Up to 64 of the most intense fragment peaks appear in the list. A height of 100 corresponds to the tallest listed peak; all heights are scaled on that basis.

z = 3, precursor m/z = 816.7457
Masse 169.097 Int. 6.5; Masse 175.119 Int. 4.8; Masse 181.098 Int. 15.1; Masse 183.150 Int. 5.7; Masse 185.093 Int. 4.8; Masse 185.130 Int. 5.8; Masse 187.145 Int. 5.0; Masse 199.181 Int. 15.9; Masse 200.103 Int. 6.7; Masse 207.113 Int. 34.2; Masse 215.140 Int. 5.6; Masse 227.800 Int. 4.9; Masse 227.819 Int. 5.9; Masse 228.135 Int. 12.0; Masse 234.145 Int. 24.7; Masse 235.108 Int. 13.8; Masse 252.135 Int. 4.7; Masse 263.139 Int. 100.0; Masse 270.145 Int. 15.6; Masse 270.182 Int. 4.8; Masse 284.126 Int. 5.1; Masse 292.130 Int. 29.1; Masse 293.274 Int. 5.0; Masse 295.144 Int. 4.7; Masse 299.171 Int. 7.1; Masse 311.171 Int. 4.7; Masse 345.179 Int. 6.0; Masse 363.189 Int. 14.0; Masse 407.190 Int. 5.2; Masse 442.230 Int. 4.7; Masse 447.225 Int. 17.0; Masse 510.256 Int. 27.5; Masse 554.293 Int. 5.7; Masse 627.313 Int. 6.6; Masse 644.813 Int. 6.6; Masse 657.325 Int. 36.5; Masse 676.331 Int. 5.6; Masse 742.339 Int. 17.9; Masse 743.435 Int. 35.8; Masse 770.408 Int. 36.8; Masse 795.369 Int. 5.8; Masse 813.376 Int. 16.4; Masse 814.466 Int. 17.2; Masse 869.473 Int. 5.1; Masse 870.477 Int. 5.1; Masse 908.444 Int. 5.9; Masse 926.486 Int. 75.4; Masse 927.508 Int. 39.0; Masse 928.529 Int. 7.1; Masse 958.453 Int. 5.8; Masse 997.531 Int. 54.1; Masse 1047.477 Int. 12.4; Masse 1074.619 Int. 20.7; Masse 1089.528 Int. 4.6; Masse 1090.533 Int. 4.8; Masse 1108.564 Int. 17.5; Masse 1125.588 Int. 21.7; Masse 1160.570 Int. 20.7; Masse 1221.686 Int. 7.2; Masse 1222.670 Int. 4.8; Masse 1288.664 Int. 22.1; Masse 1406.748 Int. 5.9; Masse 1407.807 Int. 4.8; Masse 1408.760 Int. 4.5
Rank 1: AYPATTAGQDALYQAGVLFFESK
Conf.: 0.99
Chemical formula: C113H166N26O35
Calculated monoisotopic mass: 2447.2009 Da
Error: +5.9 ppm
Intensity explained: 55%
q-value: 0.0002
Protein: Conserved domain protein (MXAN_0751, Q1DEA6)
Residues: 93-115
Organism: Myxococcus xanthus
Explained peaks: 234.15 is y2, 363.19 is y3, 510.26 is y4, 657.33 is y5, 770.41 is y6, 869.47 is y7, 926.49 is y8, 997.53 is y9, 1125.59 is y10, 1288.66 is y11, 235.11 is b2, 676.33 is b7, 1047.48 is b11, 1160.57 is b12, 345.18 is y3-H2O, 1108.56 is y10-NH3, 554.29 is y10-H2O(2+), 207.11 is a2, 169.10 is internal-PA, 185.13 is internal-AL, 200.10 is internal-QA, 228.14 is internal-AGV, 252.14 is internal-PAT-H2O, 270.15 is internal-PAT, 270.18 is internal-GVL, 292.13 is internal-YQ, 295.14 is internal-FF, 442.23 is internal-PATTA, 870.48 is y7 iso1
Probably mixed in: LLGGAFFLAPGILSEK [z=2] - 743.44 is y7, 814.47 is y8, 1074.62 is y10, 1221.69 is y11

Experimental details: Taxonomy: Myxococcus xanthus DK 1622. The sample: strain: DK1622 derivative. The enzyme used for digestion was trypsin. Instrument: Q Exactive.